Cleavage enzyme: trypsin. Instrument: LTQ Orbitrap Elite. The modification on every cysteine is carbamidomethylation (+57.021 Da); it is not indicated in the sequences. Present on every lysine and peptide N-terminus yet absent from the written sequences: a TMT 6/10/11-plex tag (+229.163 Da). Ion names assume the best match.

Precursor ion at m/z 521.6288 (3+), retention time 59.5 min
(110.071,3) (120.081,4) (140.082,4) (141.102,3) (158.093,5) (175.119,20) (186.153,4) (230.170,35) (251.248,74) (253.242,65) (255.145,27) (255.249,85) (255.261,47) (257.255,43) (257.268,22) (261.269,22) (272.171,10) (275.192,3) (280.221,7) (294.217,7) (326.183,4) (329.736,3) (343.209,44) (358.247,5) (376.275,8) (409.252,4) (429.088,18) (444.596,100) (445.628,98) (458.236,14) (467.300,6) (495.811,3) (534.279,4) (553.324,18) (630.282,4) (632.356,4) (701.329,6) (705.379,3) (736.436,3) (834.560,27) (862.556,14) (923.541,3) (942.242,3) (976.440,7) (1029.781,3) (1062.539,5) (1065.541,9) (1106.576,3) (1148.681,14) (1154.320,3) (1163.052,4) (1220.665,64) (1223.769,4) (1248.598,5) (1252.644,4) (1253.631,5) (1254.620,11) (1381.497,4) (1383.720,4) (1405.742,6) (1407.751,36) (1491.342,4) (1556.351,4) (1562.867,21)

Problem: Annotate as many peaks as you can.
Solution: b8 (1220.665); y3 (343.209); whole tag (230.170); a4 (834.560); y2-NH3 (255.145); prec (1562.867); y1 (175.119); b7++ (553.324); b4 (862.556); y4 (458.236); y2 (272.171); y10 (976.440); b1++ (294.217); b5++ (467.300); y1-NH3 (158.093); b3++ (358.247); y3-NH3 (326.183); y6 (630.282); imm F (120.081); b6++ (495.811); b2++ (329.736)

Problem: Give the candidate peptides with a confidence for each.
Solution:
1) KAGFAGDDAPR (99%)

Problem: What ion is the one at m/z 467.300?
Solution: Identity of m/z 467.300: b5++ - the first 5 residues (KAGFA), charge 2+.